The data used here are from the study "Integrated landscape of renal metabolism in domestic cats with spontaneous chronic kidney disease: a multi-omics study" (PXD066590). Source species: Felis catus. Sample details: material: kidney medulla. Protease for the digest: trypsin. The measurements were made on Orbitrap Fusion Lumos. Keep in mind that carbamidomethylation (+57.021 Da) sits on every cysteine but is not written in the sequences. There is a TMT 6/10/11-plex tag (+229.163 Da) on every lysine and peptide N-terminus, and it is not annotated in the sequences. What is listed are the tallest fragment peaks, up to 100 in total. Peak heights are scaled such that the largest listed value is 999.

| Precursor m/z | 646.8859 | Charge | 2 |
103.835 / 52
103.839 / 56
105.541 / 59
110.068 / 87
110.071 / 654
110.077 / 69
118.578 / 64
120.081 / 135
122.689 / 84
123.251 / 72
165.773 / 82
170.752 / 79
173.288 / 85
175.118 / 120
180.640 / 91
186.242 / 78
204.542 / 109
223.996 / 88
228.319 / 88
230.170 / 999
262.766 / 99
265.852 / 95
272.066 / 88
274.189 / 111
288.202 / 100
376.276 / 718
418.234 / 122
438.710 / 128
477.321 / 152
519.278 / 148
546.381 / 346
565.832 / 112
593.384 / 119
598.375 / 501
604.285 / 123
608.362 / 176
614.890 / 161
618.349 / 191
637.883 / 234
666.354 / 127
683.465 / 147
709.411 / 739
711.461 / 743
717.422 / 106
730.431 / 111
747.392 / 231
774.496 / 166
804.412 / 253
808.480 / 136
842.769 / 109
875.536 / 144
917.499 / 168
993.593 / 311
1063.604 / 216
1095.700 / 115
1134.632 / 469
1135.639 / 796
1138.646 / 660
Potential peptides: {"GMTVEGLK": "confident"}
Mods: only the fixed ones | Molecular formula: C51[13C]8H103N11[15N]2O16S | Theoretical neutral mass: 1291.7576 Da | Backbone bonds with an ion: 6 of 7 | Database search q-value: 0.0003 | Source protein: Glutamate--tRNA ligase (EPRS1, A0ABI7W2Q3) | Protein positions: 465-472 | Organism: Felis catus | Stretches of unproven order: G1-M2
What each peak is:
376.276: y1
546.381: y3
774.496: y5
875.536: y6
418.234: b2
519.278: b3
618.349: b4
747.392: b5
804.412: b6
917.499: b7
637.883: p-H2O^2+
230.170: tag ion